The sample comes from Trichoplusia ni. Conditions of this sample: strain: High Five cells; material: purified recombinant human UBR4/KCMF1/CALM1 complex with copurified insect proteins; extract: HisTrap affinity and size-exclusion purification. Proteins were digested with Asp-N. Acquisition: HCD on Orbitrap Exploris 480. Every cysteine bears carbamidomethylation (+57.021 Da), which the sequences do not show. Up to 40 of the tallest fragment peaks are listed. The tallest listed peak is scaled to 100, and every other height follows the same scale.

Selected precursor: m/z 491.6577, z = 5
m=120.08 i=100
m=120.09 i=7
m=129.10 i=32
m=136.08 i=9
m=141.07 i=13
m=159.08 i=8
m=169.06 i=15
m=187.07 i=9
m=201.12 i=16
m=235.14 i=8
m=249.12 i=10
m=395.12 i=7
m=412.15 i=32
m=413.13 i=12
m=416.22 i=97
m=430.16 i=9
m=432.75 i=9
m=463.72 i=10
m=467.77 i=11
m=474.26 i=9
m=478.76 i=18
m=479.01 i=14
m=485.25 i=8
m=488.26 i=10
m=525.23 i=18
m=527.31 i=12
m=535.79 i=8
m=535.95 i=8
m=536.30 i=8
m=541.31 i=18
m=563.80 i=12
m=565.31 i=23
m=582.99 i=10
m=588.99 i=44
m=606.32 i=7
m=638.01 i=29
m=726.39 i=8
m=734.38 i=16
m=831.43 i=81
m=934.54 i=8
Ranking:
* QGEDIFASKKEKYVPSEQRKS (prob. 0.90)
Mods: none | Explained intensity: 69% | Bond coverage: 7 of 20 | Source protein: Large ribosomal subunit protein eL6 (LOC113503104, A0A7E5WJ27) | Residues: 209-229 | Cleavage: one end was not made by the enzyme
Fragment ions: 120.08: immonium F; 136.08: immonium Y; 141.07: internal-AS-H2O; 159.08: internal-AS; 169.06: b2-NH3; 187.07: internal-GE; 412.15: b4-H2O; 413.13: b4-NH3; 416.22: y7^2; 430.16: b4; 488.26: precursor-NH3^5; 525.23: b5-H2O; 536.30: y13^3; 565.31: y14^3; 588.99: y15^3; 638.01: y16^3; 726.39: internal-PSEQRK; 734.38: y6; 831.43: y7